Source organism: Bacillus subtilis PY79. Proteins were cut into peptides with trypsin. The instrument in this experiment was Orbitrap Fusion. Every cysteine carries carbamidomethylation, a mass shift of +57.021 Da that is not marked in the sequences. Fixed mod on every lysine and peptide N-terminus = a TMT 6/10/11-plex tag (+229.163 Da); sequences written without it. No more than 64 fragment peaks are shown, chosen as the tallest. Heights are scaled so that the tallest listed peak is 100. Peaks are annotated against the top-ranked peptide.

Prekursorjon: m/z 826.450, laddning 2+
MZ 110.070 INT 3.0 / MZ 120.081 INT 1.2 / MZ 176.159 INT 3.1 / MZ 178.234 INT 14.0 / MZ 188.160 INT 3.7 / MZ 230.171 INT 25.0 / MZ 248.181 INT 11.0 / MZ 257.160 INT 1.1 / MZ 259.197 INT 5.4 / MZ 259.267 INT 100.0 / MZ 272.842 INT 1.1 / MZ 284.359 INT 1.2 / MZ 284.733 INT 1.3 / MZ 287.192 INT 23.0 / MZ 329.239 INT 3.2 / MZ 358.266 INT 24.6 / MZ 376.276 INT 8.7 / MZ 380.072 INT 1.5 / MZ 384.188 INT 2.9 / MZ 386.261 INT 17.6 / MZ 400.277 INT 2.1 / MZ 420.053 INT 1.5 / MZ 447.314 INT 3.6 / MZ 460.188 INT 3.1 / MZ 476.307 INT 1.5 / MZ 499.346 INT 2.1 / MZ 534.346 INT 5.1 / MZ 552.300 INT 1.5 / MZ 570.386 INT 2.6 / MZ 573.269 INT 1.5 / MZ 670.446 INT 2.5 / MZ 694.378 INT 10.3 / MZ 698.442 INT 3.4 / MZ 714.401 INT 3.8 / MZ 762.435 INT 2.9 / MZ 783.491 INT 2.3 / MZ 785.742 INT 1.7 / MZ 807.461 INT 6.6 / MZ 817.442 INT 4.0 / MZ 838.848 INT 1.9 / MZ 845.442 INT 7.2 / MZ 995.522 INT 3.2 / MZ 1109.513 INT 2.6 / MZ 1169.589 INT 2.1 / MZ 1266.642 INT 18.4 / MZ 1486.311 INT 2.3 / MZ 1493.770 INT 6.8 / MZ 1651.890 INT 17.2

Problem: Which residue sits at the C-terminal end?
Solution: Lysine (K)

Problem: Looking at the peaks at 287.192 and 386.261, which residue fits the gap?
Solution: A residue mass of 99.068, that of valine (V), matches the observed gap of 99.069.

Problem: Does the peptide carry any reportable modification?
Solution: No modifications to list.

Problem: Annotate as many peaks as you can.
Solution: 376.276 is y1 +K, 447.314 is y2 +A, 534.346 is y3 +S, 694.378 is y4 +C, 807.461 is y5 +I, 995.522 is y7 +GM, 1169.589 is y9 +SS, 1266.642 is y10 +P, 287.192 is b1 +G, 386.261 is b2 +V, 714.401 is b6, 845.442 is b7 +M, 259.197 is a1, 358.266 is a2, 817.442 is parent-18^2+, 1651.890 is parent, 460.188 is int PSSGM, 573.269 is int PSSGMI, 230.171 is tag ion

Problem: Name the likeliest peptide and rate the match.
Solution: GVPSSGMICSAK
Match confidence: 0.99
Other candidates: none found

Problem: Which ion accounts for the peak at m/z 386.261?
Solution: Ion b2 is the peak at m/z 386.261: the first 2 residues (GV), charge 1+.

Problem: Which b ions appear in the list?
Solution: b1, b2, b6 and b7.